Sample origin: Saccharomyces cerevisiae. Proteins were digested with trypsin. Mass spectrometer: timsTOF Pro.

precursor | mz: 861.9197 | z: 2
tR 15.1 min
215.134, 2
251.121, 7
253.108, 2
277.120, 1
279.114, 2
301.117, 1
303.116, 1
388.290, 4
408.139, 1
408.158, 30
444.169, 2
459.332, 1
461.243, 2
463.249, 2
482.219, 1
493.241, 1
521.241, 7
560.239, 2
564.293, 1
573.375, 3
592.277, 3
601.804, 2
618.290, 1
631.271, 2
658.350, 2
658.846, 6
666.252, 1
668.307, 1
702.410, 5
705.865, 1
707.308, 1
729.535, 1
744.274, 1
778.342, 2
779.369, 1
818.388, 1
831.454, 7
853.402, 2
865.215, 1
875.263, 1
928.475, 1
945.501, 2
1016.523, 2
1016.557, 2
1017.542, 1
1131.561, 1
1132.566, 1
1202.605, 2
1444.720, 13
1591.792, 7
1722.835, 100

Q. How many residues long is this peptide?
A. A total of 15 residues.

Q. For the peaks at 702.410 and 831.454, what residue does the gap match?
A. Between the peaks lies a gap of 129.044, matching glutamate (E), for which the residue mass is 129.043.

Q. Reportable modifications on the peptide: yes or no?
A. No, none.

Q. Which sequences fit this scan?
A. MFEIADANEENALKK, 99%

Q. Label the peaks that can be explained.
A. 1722.835 is precursor; 408.158 is b(3); 1444.720 is y(13); 521.241 is b(4); 251.121 is a(2); 831.454 is y(7); 1591.792 is y(14); 702.410 is y(6); 388.290 is y(3); 592.277 is b(5); 573.375 is y(5); 778.342 is b(7); 945.501 is y(8); 601.804 is y(11)^2; 1016.523 is y(9); 279.114 is b(2); 853.402 is precursor-NH3^2; 1202.605 is y(11); 658.350 is y(12)^2; 444.169 is internal ANEE; 1132.566 is y(10)+i; 707.308 is b(6); 928.475 is y(8)-NH3; 1131.561 is y(10); 277.120 is internal FE; 459.332 is y(4)

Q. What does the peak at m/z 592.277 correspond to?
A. It is b(5) at m/z 592.277: the first 5 residues (MFEIA), charge 1+.

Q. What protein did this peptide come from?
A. DNA topoisomerase 2 (TOP2, P06786), residues 400 to 414.